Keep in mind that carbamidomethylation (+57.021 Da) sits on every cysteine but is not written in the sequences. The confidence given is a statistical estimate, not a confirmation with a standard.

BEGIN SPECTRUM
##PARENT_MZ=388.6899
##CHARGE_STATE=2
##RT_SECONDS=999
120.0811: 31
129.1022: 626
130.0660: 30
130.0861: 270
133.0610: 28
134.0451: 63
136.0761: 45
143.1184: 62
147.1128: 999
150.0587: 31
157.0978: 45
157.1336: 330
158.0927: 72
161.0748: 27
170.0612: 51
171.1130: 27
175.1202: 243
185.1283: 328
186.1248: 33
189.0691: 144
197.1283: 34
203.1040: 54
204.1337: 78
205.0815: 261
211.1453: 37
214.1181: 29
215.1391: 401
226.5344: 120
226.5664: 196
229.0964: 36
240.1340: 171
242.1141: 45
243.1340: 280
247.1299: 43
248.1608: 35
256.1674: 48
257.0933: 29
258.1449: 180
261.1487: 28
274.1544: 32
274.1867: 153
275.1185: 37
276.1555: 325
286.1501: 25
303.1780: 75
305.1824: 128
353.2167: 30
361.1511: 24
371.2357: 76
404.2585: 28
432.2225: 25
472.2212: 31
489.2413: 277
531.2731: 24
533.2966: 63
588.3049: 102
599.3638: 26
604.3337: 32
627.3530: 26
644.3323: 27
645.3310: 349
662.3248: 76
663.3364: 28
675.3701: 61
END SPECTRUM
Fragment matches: 175.1202 y1 | 303.1780 y3 | 432.2225 y4 | 489.2413 y5 | 588.3049 y6 | 645.3310 y7 | 189.0691 b2 | 158.0927 y1-NH3 | 286.1501 y3-NH3 | 472.2212 y5-NH3 | 161.0748 a2
Call: MGVGEGAR [0.99]
Modified residues: none
Elemental formula: C30H53N11O11S
Calculated monoisotopic mass: 775.3647 Da
Precursor error: +0.7 ppm
Intensity explained: 18%
Bonds covered: 6 of 7
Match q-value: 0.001
Species: Fervidobacterium pennivorans
Measured neutral mass: 775.365 Da

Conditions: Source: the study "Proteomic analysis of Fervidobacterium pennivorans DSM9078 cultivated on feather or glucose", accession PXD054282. The sample originates from Fervidobacterium pennivorans DSM 9078. Sample details: strain: DSM 9078; genome: CP003260. Peptides were produced with trypsin as the protease. Spectra were acquired on Orbitrap Exploris 480.